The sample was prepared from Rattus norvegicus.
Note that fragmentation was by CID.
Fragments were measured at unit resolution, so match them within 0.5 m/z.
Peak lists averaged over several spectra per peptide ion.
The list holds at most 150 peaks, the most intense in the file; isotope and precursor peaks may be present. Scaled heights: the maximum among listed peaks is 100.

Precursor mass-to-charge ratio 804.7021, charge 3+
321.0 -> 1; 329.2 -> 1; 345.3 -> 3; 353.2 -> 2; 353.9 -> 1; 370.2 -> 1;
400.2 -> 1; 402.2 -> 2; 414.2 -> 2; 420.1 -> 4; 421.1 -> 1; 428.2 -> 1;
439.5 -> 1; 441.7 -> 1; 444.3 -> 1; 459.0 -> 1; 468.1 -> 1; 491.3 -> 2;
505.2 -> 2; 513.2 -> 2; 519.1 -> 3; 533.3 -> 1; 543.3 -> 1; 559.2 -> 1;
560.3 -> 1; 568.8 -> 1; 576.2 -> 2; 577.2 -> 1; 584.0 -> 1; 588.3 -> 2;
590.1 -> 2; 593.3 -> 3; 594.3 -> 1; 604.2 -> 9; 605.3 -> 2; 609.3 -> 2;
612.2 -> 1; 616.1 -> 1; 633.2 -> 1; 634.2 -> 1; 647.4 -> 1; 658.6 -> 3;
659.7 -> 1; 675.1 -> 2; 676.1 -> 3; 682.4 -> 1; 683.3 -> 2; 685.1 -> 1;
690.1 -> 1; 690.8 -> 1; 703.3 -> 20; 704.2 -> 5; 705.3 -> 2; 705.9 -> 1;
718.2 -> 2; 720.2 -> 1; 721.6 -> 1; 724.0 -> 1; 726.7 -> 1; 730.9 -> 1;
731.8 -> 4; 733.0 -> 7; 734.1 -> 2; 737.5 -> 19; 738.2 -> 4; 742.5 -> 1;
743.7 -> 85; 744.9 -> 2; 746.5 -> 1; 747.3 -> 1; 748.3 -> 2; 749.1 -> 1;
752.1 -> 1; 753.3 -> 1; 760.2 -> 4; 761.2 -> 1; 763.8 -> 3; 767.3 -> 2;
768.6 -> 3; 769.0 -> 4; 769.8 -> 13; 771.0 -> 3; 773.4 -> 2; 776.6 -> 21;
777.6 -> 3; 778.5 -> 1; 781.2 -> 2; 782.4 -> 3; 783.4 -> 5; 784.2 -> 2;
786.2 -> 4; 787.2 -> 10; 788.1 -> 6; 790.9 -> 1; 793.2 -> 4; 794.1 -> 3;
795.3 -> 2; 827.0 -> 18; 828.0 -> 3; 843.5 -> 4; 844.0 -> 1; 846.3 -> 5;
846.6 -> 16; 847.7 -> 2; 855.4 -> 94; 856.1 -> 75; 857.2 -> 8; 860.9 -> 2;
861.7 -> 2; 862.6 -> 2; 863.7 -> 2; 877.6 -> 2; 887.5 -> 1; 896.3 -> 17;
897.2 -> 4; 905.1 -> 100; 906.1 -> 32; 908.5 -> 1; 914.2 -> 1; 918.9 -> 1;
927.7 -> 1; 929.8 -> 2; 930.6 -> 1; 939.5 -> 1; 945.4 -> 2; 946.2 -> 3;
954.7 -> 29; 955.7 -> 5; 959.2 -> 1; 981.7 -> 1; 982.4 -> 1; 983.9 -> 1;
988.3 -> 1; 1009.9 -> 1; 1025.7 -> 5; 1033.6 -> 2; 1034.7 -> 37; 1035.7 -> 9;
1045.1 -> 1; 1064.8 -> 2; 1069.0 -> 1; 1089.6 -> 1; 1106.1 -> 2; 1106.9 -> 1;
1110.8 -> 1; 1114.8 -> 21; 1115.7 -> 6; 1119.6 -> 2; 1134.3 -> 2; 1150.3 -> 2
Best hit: LAC(+57.02)C(+57.02)VVGTSNSEAWESQTKER
Chance of being right: 99%
Close rivals: none found
Modifications: carbamidomethylation on C3 and carbamidomethylation on C4; Chemical formula: C98H158N30O37S2; Theoretical neutral mass: 2411.0846 Da; Matched intensity: 57%; Bonds covered: 9 of 20; Taxon: Rattus norvegicus; Residues the ladder does not order: L1-A2, N10-E20
Peak annotations: 345.3 = b3; 604.2 = b5; 605.3 = b5 isotope; 703.3 = b6; 704.2 = b6 isotope; 733.0 = y12²⁺; 737.5 = y19-H2O³⁺; 743.7 = y19³⁺; 760.2 = b7; 761.2 = b7 isotope; 776.6 = y13²⁺; 827.0 = y14²⁺; 846.6 = y15-H2O²⁺; 855.4 = y15²⁺; 896.3 = y16-H2O²⁺ or y16-NH3²⁺; 905.1 = y16²⁺; 954.7 = y17²⁺; 1034.7 = y18²⁺; 1114.8 = y19²⁺; 1119.6 = b20²⁺